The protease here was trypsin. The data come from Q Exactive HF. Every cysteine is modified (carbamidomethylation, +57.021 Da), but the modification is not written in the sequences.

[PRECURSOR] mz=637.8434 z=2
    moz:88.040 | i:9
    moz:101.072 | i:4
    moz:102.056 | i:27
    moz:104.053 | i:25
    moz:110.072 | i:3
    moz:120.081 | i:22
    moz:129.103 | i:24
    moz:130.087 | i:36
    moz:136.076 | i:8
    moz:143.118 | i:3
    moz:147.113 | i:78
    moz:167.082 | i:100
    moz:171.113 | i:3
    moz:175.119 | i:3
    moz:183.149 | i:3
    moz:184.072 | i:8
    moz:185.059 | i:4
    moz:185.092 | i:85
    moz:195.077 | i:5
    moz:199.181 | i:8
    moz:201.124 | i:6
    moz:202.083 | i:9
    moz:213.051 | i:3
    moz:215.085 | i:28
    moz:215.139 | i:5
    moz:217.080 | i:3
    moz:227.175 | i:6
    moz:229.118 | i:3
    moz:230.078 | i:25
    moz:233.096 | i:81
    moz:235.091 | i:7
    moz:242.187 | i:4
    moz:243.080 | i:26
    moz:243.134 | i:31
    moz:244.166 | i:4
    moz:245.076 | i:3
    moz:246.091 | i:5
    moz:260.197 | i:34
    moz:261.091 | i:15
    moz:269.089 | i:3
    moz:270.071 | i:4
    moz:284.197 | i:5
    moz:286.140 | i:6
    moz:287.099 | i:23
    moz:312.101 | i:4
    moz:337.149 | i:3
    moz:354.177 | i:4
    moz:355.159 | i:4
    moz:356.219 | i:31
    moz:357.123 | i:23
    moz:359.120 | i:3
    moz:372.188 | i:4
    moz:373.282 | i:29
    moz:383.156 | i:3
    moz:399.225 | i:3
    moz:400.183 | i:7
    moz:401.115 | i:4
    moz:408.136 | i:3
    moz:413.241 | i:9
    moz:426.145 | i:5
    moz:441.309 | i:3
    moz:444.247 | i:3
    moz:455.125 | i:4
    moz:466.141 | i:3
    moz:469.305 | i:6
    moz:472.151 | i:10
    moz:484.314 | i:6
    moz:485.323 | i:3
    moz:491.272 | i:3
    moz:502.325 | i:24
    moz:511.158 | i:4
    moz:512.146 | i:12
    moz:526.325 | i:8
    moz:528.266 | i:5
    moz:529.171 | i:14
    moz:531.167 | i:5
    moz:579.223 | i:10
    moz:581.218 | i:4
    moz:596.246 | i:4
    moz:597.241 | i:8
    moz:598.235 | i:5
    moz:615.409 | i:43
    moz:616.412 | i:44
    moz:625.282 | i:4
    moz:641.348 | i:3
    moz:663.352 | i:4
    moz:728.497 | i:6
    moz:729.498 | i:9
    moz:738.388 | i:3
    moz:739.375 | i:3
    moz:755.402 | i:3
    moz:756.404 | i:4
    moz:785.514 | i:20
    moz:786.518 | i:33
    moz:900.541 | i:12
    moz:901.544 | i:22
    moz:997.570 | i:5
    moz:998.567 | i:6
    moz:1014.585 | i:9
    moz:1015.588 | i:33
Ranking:
1. EMNDGILELIK (near certain, 99%)
Mass error: +10.5 ppm
Cleavages seen: 9 of 10
Residues the ladder does not order: E1-M2
Explained peaks: immonium D at 88.040 | a1+ at 102.056 | immonium M at 104.053 | y1-H2O+ at 129.103 | y1-NH3+ at 130.087 | y1+ at 147.113 | a2+ at 233.096 | y2-H2O+ at 242.187 | b2-H2O+ at 243.080 | y2+ at 260.197 | b2+ at 261.091 | int GIL at 284.197 | int DGI at 286.140 | int NDG at 287.099 | int ILE at 356.219 | b3-H2O+ at 357.123 | y3+ at 373.282 | int DGIL at 399.225 | int NDGI at 400.183 | int GILE at 413.241 | int ILEL at 469.305 | b4-H2O+ at 472.151 | y4-H2O+ at 484.314 | y4+ at 502.325 | b5-H2O+ at 529.171 | y5+ at 615.409 | y6+ at 728.497 | y7+ at 785.514 | y8+ at 900.541 | y9+ at 1014.585